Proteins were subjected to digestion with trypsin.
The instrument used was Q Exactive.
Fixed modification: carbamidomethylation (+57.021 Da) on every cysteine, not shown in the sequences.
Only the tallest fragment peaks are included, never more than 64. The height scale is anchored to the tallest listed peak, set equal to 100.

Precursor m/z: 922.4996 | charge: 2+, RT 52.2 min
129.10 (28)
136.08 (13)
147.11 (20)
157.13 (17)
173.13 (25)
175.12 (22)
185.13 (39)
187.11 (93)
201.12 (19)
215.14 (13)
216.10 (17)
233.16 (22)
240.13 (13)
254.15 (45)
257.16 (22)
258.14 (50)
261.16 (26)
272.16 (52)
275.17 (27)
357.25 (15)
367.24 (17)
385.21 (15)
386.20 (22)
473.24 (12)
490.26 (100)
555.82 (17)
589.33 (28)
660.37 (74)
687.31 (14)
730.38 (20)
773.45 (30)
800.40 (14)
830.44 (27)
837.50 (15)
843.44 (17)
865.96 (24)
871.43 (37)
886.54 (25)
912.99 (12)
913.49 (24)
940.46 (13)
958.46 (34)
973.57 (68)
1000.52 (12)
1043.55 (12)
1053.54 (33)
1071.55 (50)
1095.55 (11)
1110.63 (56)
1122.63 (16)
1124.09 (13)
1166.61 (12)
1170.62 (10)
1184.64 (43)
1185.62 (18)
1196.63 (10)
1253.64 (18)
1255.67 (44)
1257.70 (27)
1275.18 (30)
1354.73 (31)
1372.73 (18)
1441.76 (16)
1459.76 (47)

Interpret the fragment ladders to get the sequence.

Converting the precursor at m/z 922.4996 (2+) to neutral mass gives 1842.985 Da.

y ladder from the C-terminus, baseline water + proton = 19.018:
y1 147.11: +128.09 = K
y2 275.17: +128.06 = Q
y4 490.26: +215.09 = tentatively N + T, or Q + S, order unknown
y5 589.33: +99.07 = V
y6 660.37: +71.04 = A
y7 773.45: +113.08 = L/I
y8 886.54: +113.09 = L/I
y9 973.57: +87.03 = S
y10 1110.63: +137.06 = H
y11 1257.70: +147.07 = F
y12 1372.73: +115.03 = D
y13 1459.76: +87.03 = S
Last y ion to whole peptide (MH+): 384.23 = an unresolved gap

Take a proton (1.007) as the start and read the b series from the N-terminus:
b2 185.13: +184.12 = tentatively A + L/I, order unknown
b3 272.16: +87.03 = S
b? 871.43: +599.27 = an unresolved gap
b? 958.46: +87.03 = S
b? 1071.55: +113.09 = L/I
b? 1184.64: +113.09 = L/I
b? 1255.67: +71.03 = A
b? 1354.73: +99.06 = V
b? 1441.76: +87.03 = S
From the last b ion up to MH+ less water: 384.22 = an unresolved gap

Across the two ladders, b 272.16 to the complement of y 1459.76: 113.08 = L/I
Across the two ladders, b 1441.76 to the complement of y 275.17: 128.07 = Q

That gives (184.12 Da)SLSDFHSLLAVSQQK; these steps do not settle the rest. L is written for L/I.

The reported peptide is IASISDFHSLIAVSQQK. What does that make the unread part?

184.12 Da is IA, whose residues add up to 184.121.
Calculated mass 1842.984 Da; observed 1842.985 Da.

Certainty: 99%
Fragment ions:
y1-H2O	129.10
y1	147.11
a2	157.13
int SI-CO	173.13
b2	185.13
int VS	187.11
int SI	201.12
int SQ	216.10
b3-H2O	254.15
y2-H2O	257.16
y2-NH3	258.14
b3	272.16
y2	275.17
b4-H2O	367.24
y3-NH3	386.20
y4-NH3	473.24
y4	490.26
y10(2+)	555.82
y5	589.33
y6	660.37
y13(2+)	730.38
y7	773.45
y15(2+)	830.44
a8	843.44
y16(2+)	865.96
b8	871.43
y8	886.54
precursor-H2O(2+)	913.49
b9-H2O	940.46
b9	958.46
y9	973.57
a10	1043.55
b10-H2O	1053.54
b10	1071.55
y10	1110.63
b11	1184.64
b12	1255.67
y11	1257.70
b13	1354.73
y12	1372.73
b14	1441.76
y13	1459.76